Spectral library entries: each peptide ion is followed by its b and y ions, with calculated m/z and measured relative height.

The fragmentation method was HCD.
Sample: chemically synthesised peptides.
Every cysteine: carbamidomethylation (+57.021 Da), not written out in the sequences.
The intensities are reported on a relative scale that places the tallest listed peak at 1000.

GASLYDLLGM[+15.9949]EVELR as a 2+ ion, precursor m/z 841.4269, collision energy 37
* 129.066 [222] (b2)
* 175.119 [562] (y1)
* 216.098 [855] (b3)
* 288.203 [835] (y2)
* 329.182 [111] (b4)
* 417.246 [359] (y3)
* 516.314 [330] (y4)
* 645.357 [249] (y5)
* 792.392 [105] (y6)
* 849.413 [1000] (y7)
* 962.498 [548] (y8)
* 1075.582 [234] (y9)
* 1190.609 [359] (y10)
* 1353.672 [142] (y11)

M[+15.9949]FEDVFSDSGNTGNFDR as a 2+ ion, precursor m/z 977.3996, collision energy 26
* 175.119 [151] (y1)
* 295.111 [315] (b2)
* 424.154 [173] (b3)
* 539.181 [322] (b4)
* 638.249 [162] (b5)
* 709.326 [128] (y6)
* 880.391 [125] (y8)
* 967.423 [236] (y9)
* 1082.450 [207] (y10)
* 1169.482 [696] (y11)
* 1316.550 [1000] (y12)
* 1659.688 [122] (y15)
* 1664.653 [97] (b15)

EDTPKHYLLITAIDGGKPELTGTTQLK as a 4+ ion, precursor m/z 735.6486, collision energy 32
* 147.113 [248] (y1)
* 245.077 [233] (b2)
* 260.197 [208] (y2)
* 286.140 [49] (b5^2+)
* 346.124 [87] (b3)
* 388.255 [65] (y3)
* 436.201 [162] (b7^2+)
* 489.303 [107] (y4)
* 492.743 [425] (b8^2+)
* 544.303 [191] (y10^2+)
* 549.285 [583] (b9^2+)
* 590.351 [39] (y5)
* 605.827 [165] (b10^2+)
* 608.351 [59] (y11^2+)
* 636.862 [29] (y12^2+)
* 647.372 [367] (y6)
* 656.351 [187] (b11^2+)
* 665.372 [539] (y13^2+)
* 691.869 [170] (b12^2+)
* 708.331 [112] (b6)
* 722.886 [836] (y14^2+)
* 731.391 [95] (b20^3+)
* 748.411 [267] (b13^2+)
* 748.420 [267] (y7)
* 779.428 [679] (y15^2+)
* 805.925 [57] (b14^2+)
* 814.946 [585] (y16^2+)
* 861.504 [139] (y8)
* 865.470 [1000] (y17^2+)
* 871.394 [133] (b7)
* 922.012 [288] (y18^2+)
* 978.554 [133] (y19^2+)
* 984.479 [172] (b8)
* 990.547 [75] (y9)
* 1087.599 [945] (y10)
* 1097.563 [240] (b9)
* 1210.647 [62] (b10)
* 1329.737 [37] (y13)
* 1444.764 [97] (y14)

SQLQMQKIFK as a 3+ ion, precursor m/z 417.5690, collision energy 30
* 147.113 [681] (y1)
* 216.098 [894] (b2)
* 294.181 [709] (y2)
* 329.182 [74] (b3)
* 397.733 [213] (y6^2+)
* 407.265 [356] (y3)
* 461.763 [219] (y7^2+)
* 518.305 [690] (y8^2+)
* 535.360 [337] (y4)
* 663.419 [320] (y5)
* 794.459 [1000] (y6)
* 922.518 [197] (y7)

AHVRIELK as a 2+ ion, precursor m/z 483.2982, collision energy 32
* 147.113 [958] (y1)
* 209.103 [505] (b2)
* 260.197 [472] (y2)
* 308.172 [114] (b3)
* 353.703 [336] (b6^2+)
* 410.245 [99] (b7^2+)
* 447.780 [448] (y7^2+)
* 464.273 [85] (b4)
* 577.357 [80] (b5)
* 658.425 [144] (y5)
* 706.399 [1000] (b6)
* 757.493 [600] (y6)
* 819.484 [354] (b7)

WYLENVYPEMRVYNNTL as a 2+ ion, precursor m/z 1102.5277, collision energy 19
* 233.150 [10] (y2)
* 347.193 [35] (y3)
* 350.150 [168] (b2)
* 461.235 [71] (y4)
* 463.234 [98] (b3)
* 592.277 [117] (b4)
* 624.299 [82] (y5)
* 706.320 [77] (b5)
* 723.367 [27] (y6)
* 805.388 [376] (b6)
* 871.414 [32] (y14^2+)
* 872.414 [28] (b13^2+)
* 879.468 [86] (y7)
* 927.956 [95] (y15^2+)
* 929.435 [37] (b14^2+)
* 968.451 [323] (b7)
* 986.457 [82] (b15^2+)
* 1009.488 [25] (y16^2+)
* 1010.509 [57] (y8)
* 1036.980 [142] (b16^2+)
* 1065.504 [12] (b8)
* 1139.551 [32] (y9)
* 1194.547 [29] (b9)
* 1236.604 [1000] (y10)
* 1325.587 [20] (b10)
* 1399.667 [596] (y11)
* 1481.688 [37] (b11)
* 1498.736 [62] (y12)
* 1580.757 [60] (b12)
* 1612.779 [117] (y13)
* 1741.821 [56] (y14)
* 1743.820 [74] (b13)
* 1854.906 [32] (y15)
* 1857.863 [27] (b14)

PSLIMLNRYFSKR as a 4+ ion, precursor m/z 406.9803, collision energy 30
* 175.119 [477] (y1)
* 185.092 [127] (b2)
* 298.176 [413] (b3)
* 303.214 [71] (y2)
* 390.246 [162] (y3)
* 411.260 [262] (b4)
* 428.743 [81] (y6^2+)
* 443.248 [31] (y10^3+)
* 463.268 [58] (b8^2+)
* 485.764 [670] (y7^2+)
* 537.314 [81] (y4)
* 542.301 [1000] (b5)
* 542.307 [1000] (y8^2+)
* 544.800 [41] (b9^2+)
* 607.827 [867] (y9^2+)
* 655.385 [44] (b6)
* 664.369 [705] (y10^2+)
* 700.378 [86] (y5)

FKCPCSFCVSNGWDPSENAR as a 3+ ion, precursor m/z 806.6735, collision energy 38
* 175.119 [135] (y1)
* 246.156 [17] (y2)
* 276.171 [66] (b2)
* 337.167 [44] (y6^2+)
* 360.199 [81] (y3)
* 436.201 [80] (b3)
* 489.242 [45] (y4)
* 576.274 [139] (y5)
* 673.326 [1000] (y6)
* 788.353 [104] (y7)
* 927.385 [20] (b7)
* 974.433 [26] (y8)
* 1031.454 [48] (y9)
* 1145.497 [33] (y10)
* 1232.529 [54] (y11)

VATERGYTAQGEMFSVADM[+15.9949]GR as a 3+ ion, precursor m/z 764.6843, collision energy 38
* 171.113 [540] (b2)
* 175.119 [886] (y1)
* 232.140 [340] (y2)
* 379.176 [582] (y3)
* 494.203 [202] (y4)
* 557.304 [140] (b5)
* 565.240 [946] (y5)
* 567.781 [121] (b11^2+)
* 664.308 [732] (y6)
* 751.340 [1000] (y7)
* 777.389 [346] (b7)
* 878.437 [542] (b8)
* 898.409 [575] (y8)
* 949.474 [625] (b9)
* 1077.532 [561] (b10)
* 1134.554 [470] (b11)
* 1263.596 [796] (b12)

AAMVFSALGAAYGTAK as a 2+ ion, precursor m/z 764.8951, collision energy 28
* 143.081 [30] (b2)
* 147.113 [236] (y1)
* 218.150 [61] (y2)
* 319.198 [76] (y3)
* 376.219 [151] (y4)
* 539.282 [165] (y5)
* 607.291 [213] (b6)
* 610.320 [195] (y6)
* 678.328 [311] (b7)
* 681.357 [188] (y7)
* 693.858 [59] (y14^2+)
* 738.378 [1000] (y8)
* 791.412 [161] (b8)
* 848.433 [82] (b9)
* 851.462 [504] (y9)
* 919.471 [70] (b10)
* 922.499 [674] (y10)
* 990.508 [72] (b11)

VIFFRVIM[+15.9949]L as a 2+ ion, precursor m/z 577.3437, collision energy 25
* 132.102 [19] (y1)
* 213.160 [342] (b2)
* 279.137 [165] (y2)
* 332.202 [3] (b5^2+)
* 360.228 [38] (b3)
* 392.221 [22] (y3)
* 438.279 [5] (b7^2+)
* 471.267 [72] (y7^2+)
* 491.290 [4] (y4)
* 511.796 [40] (b8^2+)
* 527.810 [17] (y8^2+)
* 647.391 [47] (y5)
* 663.398 [53] (b5)
* 762.466 [42] (b6)
* 794.459 [152] (y6)
* 875.550 [154] (b7)
* 941.528 [1000] (y7)
* 1022.586 [34] (b8)
* 1054.612 [45] (y8)

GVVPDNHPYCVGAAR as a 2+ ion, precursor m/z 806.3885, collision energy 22
* 157.097 [34] (b2)
* 175.119 [22] (y1)
* 256.166 [37] (b3)
* 515.748 [22] (y9^2+)
* 572.769 [70] (y10^2+)
* 678.809 [1000] (y12^2+)
* 719.333 [113] (b14^2+)
* 719.347 [113] (b7)
* 728.344 [112] (y13^2+)
* 893.430 [183] (y8)
* 1030.489 [34] (y9)
* 1139.494 [23] (b10)
* 1356.611 [125] (y12)

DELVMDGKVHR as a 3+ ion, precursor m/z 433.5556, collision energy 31
* 175.119 [239] (y1)
* 206.127 [8] (y3^2+)
* 245.077 [816] (b2)
* 270.174 [15] (y4^2+)
* 298.685 [336] (y5^2+)
* 312.178 [155] (y2)
* 356.198 [288] (y6^2+)
* 358.161 [121] (b3)
* 411.246 [271] (y3)
* 421.719 [1000] (y7^2+)
* 457.229 [10] (b4)
* 471.253 [775] (y8^2+)
* 527.795 [441] (y9^2+)
* 539.341 [38] (y4)
* 592.316 [16] (y10^2+)
* 596.363 [281] (y5)
* 711.390 [382] (y6)
* 842.430 [385] (y7)
* 941.499 [27] (y8)

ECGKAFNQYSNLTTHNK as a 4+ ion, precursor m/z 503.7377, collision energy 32
* 131.081 [52] (y2^2+)
* 147.113 [336] (y1)
* 261.156 [388] (y2)
* 290.081 [58] (b2)
* 300.659 [77] (y5^2+)
* 357.201 [126] (y6^2+)
* 398.215 [284] (y3)
* 414.222 [159] (y7^2+)
* 457.738 [444] (y8^2+)
* 499.262 [606] (y4)
* 539.270 [287] (y9^2+)
* 600.310 [1000] (y5)
* 628.300 [69] (y16^3+)
* 660.321 [128] (y11^2+)
* 713.394 [308] (y6)
* 769.373 [90] (y13^2+)
* 807.345 [62] (b7)
* 827.437 [171] (y7)
* 914.469 [225] (y8)
* 1077.532 [61] (y9)